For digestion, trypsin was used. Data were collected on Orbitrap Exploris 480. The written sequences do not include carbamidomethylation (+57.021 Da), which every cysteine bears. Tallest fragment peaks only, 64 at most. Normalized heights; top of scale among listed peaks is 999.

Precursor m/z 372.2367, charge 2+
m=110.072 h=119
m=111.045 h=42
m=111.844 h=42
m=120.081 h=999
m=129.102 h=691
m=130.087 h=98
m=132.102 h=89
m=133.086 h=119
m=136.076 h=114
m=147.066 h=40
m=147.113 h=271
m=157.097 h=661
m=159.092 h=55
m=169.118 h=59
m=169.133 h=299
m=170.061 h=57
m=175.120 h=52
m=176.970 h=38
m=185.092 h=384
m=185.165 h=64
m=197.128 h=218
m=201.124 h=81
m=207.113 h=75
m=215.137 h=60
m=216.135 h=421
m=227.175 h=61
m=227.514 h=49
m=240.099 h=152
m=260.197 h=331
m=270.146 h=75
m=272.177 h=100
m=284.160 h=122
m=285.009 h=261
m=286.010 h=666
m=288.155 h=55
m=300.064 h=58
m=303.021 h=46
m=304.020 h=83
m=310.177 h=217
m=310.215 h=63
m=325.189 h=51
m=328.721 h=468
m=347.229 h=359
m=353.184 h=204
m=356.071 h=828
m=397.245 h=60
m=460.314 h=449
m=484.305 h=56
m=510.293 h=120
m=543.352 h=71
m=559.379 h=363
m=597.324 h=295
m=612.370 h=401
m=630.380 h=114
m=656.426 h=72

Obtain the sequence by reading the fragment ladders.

The uncharged mass of the precursor at m/z 372.2367 (2+) is 742.459 Da.

y series from the C-terminal end, starting value H2O + H+ (19.018):
y1 132.102: +113.084 = L/I
y2 260.197: +128.095 = K
y3 347.229: +87.032 = S
y4 460.314: +113.085 = L/I
y5 559.379: +99.065 = V
The whole peptide (MH+) lies 184.09 above the last y ion, matching possibly P + S

For the b series, read from the N-terminus and start from a proton (1.007):
b2 185.092: +184.085 = possibly P + S
b3 284.160: +99.068 = V
b4 397.245: +113.085 = L/I
b6 612.370: +215.125 = possibly K + S
Remaining mass between the last b ion and MH+ - H2O: 113.09 = L/I

Partial sequence: <184.085>VLSKL. L = Leu or Ile.

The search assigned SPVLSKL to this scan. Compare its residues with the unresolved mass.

184.085 = SP (calculated 184.085)
Peptide mass: 742.459 Da (calculated).

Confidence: very high, 99%
Ions assigned: 157.10 (a2), 328.72 (y6^2+), 460.31 (y4), 612.37 (b6), 185.09 (b2), 559.38 (y5), 347.23 (y3), 260.20 (y2), 284.16 (b3), 132.10 (y1), 310.22 (int PVL), 397.25 (b4)